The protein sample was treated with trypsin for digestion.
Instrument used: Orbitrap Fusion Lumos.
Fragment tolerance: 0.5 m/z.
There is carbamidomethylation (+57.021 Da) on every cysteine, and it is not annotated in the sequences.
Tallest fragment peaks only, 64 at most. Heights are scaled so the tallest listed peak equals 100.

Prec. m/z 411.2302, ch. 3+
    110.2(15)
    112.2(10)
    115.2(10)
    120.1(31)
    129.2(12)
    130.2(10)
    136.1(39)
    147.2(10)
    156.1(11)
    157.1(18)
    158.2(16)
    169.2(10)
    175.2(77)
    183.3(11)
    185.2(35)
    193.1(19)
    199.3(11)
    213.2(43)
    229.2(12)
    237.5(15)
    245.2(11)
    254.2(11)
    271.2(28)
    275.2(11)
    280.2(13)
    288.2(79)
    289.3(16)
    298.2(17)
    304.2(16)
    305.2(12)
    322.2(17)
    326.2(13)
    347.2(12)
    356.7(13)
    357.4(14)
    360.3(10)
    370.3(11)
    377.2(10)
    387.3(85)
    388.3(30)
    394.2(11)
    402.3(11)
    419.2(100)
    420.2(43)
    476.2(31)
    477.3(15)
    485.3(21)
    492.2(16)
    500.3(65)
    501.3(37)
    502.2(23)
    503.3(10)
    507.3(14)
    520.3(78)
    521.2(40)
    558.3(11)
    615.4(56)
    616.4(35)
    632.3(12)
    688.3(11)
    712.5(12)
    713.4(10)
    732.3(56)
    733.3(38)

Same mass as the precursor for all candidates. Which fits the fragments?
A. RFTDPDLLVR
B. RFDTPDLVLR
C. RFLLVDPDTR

Answer: B
b and y ions that find a matching peak: 9 for A, 11 for B and 2 for C.

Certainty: firm
What each peak is: 120.1 -> Imm-F | 157.1 -> y1-H2O | 175.2 -> y1 | 288.2 -> y2 | 304.2 -> b2 | 356.7 -> y6++ | 370.3 -> y3-NH3 | 387.3 -> y3 | 388.3 -> y3 isotope | 419.2 -> b3 | 500.3 -> y4 | 520.3 -> b4 | 615.4 -> y5 | 712.5 -> y6 | 732.3 -> b6